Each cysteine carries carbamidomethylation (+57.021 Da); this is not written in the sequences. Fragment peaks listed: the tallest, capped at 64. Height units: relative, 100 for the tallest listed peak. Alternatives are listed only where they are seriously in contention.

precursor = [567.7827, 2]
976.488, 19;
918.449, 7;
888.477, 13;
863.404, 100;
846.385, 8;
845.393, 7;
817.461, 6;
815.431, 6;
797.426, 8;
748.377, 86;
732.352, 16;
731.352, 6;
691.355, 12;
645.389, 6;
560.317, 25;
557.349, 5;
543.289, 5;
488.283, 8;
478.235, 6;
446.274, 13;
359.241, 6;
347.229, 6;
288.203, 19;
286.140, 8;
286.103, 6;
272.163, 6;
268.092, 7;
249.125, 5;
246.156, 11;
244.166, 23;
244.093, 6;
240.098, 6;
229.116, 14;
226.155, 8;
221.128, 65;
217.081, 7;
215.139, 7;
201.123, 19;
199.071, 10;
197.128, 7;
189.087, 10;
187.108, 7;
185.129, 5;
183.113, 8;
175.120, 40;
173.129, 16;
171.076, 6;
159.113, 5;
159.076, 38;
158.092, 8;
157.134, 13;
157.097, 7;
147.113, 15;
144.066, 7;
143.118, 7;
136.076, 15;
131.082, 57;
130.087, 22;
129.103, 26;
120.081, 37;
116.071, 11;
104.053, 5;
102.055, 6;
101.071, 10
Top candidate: SAIDGMNSIAR (99%)
Mods: none
Formula: C45H79N15O17S
Calculated mass: 1133.5499 Da
Error: +0.8 ppm
Intensity explained: 55%
Cleavages seen: 9 of 10
Precursor neutral mass: 1133.551 Da
Order not fixed by the main ion series: S1-A2
Ion assignments: y8 at 863.404, y7 at 748.377, a2 at 131.082, y1 at 175.120, b2 at 159.076, y5 at 560.317, a3 at 244.166, y9 at 976.488, SI internal at 201.123, SI-CO internal at 173.129, y4 at 446.274, AI-CO internal at 157.134, y6 at 691.355, y2 at 246.156, SI-H2O internal at 183.113, IDG internal at 286.140, y8-NH3 at 846.385, y1-NH3 at 158.092, y8-H2O at 845.393, b3 at 272.163, y3 at 359.241, y7-NH3 at 731.352, y5-NH3 at 543.289, AI internal at 185.129, imm(M) at 104.053

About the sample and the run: The specimen is from Homo sapiens. The sample: material: primary macrophages; treatment: uninfected; time: 6 h; extract: phosphopeptide enrichment (iron affinity); method: Q Exactive positive DDA top10 HCD, 110 min gradient. Fragmentation was carried out by HCD.